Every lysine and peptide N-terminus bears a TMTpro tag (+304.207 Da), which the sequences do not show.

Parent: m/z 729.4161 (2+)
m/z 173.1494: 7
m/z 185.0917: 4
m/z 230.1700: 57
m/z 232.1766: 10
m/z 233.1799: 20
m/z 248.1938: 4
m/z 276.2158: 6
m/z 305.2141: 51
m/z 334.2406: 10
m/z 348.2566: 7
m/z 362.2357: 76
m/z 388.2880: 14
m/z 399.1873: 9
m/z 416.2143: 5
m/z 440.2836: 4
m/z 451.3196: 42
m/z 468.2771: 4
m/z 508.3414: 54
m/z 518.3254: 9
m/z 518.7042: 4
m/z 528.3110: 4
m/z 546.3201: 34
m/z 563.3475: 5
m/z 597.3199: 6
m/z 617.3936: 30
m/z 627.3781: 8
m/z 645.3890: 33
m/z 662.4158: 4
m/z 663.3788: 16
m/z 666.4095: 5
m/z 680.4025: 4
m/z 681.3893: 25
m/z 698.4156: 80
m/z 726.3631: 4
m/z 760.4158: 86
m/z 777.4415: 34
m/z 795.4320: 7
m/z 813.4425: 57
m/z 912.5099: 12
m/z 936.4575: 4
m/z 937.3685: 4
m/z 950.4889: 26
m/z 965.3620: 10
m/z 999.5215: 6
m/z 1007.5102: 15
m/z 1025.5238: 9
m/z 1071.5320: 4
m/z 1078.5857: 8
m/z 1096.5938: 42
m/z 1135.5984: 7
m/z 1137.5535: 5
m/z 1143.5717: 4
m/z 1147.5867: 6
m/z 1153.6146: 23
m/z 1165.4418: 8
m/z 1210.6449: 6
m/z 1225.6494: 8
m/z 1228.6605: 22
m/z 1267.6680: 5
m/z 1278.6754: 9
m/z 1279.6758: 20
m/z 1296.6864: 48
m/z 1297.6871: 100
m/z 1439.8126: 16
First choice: GPSVDW(kyn)GK [very likely, 90%]
Monoisotopic mass: 1456.8171 Da
Error: +0.4 ppm
Share of listed intensity explained: 57%
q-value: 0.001
Protein: UTP--glucose-1-phosphate uridylyltransferase (Ugp2, Q91ZJ5)
Measured neutral mass: 1456.818 Da
What each peak is:
| m/z | ion |
|---|---|
| 185.0917 | int. PS |
| 305.2141 | intact tag |
| 334.2406 | a1 |
| 362.2357 | b1 |
| 399.1873 | int. PSVD |
| 451.3196 | y1 |
| 508.3414 | y2 |
| 518.3254 | a3 |
| 528.3110 | b3-18 |
| 546.3201 | b3 |
| 617.3936 | a4 |
| 627.3781 | b4-18 |
| 645.3890 | b4 |
| 680.4025 | y3-18 |
| 681.3893 | y3-17 |
| 698.4156 | y3 |
| 760.4158 | b5 |
| 795.4320 | y4-18 |
| 813.4425 | y4 |
| 912.5099 | y5 |
| 950.4889 | b6 |
| 1007.5102 | b7 |
| 1078.5857 | y7-18 |
| 1096.5938 | y7 |

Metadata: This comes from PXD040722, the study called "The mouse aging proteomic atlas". The sample was taken from Mus musculus. Conditions of this sample: strain: C57BL/6J; genotype: wild type; mixed in run: ages 6, 15, 24 and 30 months. The protease used was trypsin. The mass spectrometer was Orbitrap Fusion Lumos.